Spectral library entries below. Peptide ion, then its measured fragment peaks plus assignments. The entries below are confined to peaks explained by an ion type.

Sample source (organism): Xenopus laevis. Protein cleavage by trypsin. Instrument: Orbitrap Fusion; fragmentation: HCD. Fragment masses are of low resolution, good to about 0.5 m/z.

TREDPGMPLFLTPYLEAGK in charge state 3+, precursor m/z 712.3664
120.2/760 [immonium F]
136.0/503 [immonium Y]
147.1/246 [y1]
389.4/297 [y7(2+)]
502.1/549 [b4]
656.3/371 [b6]
680.2/283 [y6]
777.3/783 [y7]
778.4/353 [y7 iso1]
787.3/1000 [b7]
878.4/370 [y8]
997.4/390 [b9]
1138.6/344 [y10]
1144.6/280 [b10]
Conf.: secure

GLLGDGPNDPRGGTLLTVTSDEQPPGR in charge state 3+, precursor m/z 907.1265
143.1/117 [a2]
171.0/90 [b2]
175.1/90 [y1]
284.3/75 [b3]
409.2/79 [y4-17]
426.2/279 [y4]
427.2/70 [y4 iso1]
554.4/105 [y5]
582.3/72 [a7]
683.3/134 [y6]
785.9/73 [y15(2+)]
798.4/133 [y7]
809.4/87 [b17-17(2+) or b17-18(2+)]
867.6/79 [b18(2+)]
885.4/294 [y8]
886.4/94 [y8 iso1]
941.2/1000 [y18(2+)]
986.4/485 [y9]
987.3/270 [y9 iso1]
1046.6/70 [y20-18(2+)]
1085.5/190 [y10]
1104.1/191 [y21(2+)]
1132.7/340 [y22(2+)]
1186.6/200 [y11]
1187.5/89 [y11 iso1]
1218.8/270 [y24(2+)]
Conf.: secure